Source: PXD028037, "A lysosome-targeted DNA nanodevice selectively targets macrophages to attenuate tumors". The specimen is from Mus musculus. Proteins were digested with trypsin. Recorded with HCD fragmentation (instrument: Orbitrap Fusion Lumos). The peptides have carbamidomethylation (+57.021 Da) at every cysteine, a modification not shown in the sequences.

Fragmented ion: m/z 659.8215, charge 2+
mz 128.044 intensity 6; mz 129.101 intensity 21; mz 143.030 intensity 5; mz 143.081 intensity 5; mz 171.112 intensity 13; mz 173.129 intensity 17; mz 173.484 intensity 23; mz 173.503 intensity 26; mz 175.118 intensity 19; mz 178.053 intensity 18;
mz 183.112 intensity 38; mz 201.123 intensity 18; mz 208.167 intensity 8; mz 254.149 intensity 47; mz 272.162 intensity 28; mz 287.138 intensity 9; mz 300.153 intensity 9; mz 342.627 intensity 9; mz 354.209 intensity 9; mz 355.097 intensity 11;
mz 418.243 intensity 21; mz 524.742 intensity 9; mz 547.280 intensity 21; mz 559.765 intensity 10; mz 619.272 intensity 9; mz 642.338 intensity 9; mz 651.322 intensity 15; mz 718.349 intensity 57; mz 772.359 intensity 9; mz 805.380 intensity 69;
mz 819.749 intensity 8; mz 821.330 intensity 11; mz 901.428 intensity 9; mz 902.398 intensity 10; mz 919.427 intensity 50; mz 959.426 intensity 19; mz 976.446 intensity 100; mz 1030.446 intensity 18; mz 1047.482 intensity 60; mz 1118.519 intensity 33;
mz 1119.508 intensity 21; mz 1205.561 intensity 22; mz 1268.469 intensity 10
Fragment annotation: [(175.118, "y1"), (418.243, "y4"), (547.280, "y5"), (718.349, "y7"), (805.380, "y8"), (919.427, "y9"), (976.446, "y10"), (1047.482, "y11"), (1118.519, "y12"), (559.765, "y12++"), (1205.561, "y13"), (201.123, "b2"), (272.162, "b3"), (772.359, "b9"), (902.398, "y9-NH3"), (959.426, "y10-NH3"), (1030.446, "y11-NH3"), (183.112, "b2-H2O"), (254.149, "b3-H2O"), (173.129, "a2"), (143.081, "AA internal"), (287.138, "SAAG internal")]
Call: ISAAGNSGNESGVR
Est. probability: 99%
Could also be: none close
PTMs: none | Molecular formula: C51H87N19O22 | Calculated monoisotopic mass: 1317.6273 Da | Backbone bonds with an ion: 10 of 13 | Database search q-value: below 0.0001